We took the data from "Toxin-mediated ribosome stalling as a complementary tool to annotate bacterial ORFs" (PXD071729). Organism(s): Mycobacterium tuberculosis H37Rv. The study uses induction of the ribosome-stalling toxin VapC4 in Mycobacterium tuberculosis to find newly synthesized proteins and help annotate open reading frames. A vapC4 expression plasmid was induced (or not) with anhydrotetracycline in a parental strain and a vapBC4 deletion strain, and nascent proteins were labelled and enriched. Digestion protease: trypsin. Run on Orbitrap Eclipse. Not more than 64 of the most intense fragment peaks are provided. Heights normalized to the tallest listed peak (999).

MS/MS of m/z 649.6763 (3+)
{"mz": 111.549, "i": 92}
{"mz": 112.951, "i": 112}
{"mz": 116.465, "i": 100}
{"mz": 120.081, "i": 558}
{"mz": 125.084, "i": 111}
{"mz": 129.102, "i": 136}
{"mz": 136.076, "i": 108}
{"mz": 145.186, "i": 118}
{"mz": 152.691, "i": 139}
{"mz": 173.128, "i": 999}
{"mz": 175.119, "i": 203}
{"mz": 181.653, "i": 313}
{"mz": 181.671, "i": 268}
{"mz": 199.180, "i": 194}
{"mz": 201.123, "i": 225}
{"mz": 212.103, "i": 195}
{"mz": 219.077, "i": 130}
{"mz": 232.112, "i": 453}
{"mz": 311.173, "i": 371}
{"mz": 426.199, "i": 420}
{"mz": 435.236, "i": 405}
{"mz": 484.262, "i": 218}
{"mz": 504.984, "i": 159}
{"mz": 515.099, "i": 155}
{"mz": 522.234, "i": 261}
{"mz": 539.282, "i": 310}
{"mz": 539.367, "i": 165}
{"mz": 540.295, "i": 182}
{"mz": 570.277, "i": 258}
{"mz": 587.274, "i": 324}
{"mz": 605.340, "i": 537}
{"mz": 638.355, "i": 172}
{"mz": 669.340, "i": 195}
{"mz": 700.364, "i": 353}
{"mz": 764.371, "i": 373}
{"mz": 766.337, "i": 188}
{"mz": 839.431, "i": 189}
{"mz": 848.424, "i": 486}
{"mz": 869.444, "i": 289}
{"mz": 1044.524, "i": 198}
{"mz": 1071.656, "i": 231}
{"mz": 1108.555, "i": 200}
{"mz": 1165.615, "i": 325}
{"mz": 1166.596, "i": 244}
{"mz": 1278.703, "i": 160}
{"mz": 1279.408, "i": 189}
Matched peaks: 120.081 imm. F; 136.076 imm. Y; 175.119 y(1); 232.112 a(2); 311.173 int(VPN); 435.236 y(3); 570.277 b(5); 605.340 y(5); 669.340 b(6); 839.431 b(8); 848.424 y(7); 1165.615 y(10); 1278.703 y(11)
Sequences that fit: {"C(+57.02)VPNVVLGFLNEGLPYR": "confident, 99%"}
Chemical formula: C89H139N23O24S; Mass error: -0.7 ppm; Residues the ladder does not order: C1-V5, F9-L10, N11-E12, G13-L14, P15-Y16